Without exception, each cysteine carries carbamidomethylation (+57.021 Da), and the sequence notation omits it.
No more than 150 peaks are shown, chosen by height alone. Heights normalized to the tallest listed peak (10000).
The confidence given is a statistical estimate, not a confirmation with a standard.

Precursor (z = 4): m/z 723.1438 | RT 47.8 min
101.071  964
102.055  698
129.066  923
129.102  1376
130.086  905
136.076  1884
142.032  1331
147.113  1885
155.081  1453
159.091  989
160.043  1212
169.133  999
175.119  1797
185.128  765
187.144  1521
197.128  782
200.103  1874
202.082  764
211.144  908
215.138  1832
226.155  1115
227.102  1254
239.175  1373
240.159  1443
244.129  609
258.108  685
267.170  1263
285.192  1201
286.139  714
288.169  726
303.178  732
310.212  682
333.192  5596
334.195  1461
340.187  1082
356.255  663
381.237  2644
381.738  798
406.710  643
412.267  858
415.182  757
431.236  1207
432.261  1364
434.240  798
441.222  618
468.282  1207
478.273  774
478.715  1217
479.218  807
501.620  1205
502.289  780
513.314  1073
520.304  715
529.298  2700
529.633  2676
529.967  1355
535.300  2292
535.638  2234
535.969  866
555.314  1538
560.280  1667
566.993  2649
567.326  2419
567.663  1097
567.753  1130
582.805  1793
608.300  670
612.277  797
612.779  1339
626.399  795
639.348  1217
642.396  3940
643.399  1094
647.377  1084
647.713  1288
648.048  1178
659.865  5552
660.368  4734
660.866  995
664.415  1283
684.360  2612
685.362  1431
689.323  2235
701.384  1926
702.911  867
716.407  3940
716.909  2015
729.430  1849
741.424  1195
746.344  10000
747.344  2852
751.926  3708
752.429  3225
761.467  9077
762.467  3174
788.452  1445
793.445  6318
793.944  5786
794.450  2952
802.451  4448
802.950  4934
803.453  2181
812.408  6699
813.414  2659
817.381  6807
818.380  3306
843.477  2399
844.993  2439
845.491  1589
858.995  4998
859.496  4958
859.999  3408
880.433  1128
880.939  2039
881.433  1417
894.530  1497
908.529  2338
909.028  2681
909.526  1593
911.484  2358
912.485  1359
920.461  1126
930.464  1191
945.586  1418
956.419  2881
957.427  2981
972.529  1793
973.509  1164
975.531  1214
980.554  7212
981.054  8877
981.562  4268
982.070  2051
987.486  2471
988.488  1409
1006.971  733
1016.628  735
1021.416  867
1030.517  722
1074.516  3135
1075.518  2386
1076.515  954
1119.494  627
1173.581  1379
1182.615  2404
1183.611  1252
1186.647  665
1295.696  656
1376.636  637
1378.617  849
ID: RTIEGLRGPPPSGIATLVSGIAGEEQQR
Confidence: 0.99
Other candidates: n/a
Mass error: -0.3 ppm
Matched intensity: 41%
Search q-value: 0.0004
Organism: Homo sapiens
Order taken from the database: R1-G13
What each peak is:
mz,ion
746.344,y6
817.381,y7
793.445,b16-18^2+
793.944,b16-18^2+ 13C
659.865,b13^2+
858.995,b17^2+
859.496,b17^2+ 13C
802.950,b16^2+ 13C
660.368,b13^2+ 13C
802.451,b16^2+
716.407,b14^2+
751.926,b15^2+
859.999,b17^2+ 13C2
818.380,y7 13C
752.429,b15^2+ 13C
1074.516,y10
794.450,b16-18^2+ 13C2
747.344,y6 13C
909.028,b18^2+ 13C
987.486,y9
1075.518,y10 13C
908.529,b18^2+
535.300,b16^3+
689.323,y5
535.638,b16^3+ 13C
803.453,b16^2+ 13C2
716.909,b14^2+ 13C
175.119,y1
560.280,y4
909.526,b18^2+ 13C2
988.488,y9 13C
1173.581,y11
431.236,y3
501.620,b15^3+
930.464,y8
660.866,b13^2+ 13C2
101.071,imm. Q
1076.515,y10 13C2
535.969,b16^3+ 13C2
303.178,y2
102.055,imm. E
258.108,int(AGE)
1186.647,y24-18^2+
244.129,int(VSG)

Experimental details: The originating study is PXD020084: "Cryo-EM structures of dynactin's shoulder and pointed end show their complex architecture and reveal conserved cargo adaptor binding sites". The sample was obtained from Homo sapiens. The sample: run type: fraction series; material: purified dynactin complex from brain; treatment: BS3 crosslinking; dose: 1.5 mM BS3; time: 2 hours crosslinking at 4 °C; extract: peptide size exclusion crosslink enrichment; fraction: SEC fraction 10. Peptides were produced with trypsin as the protease. Measurements were performed with Orbitrap Fusion Lumos as the instrument.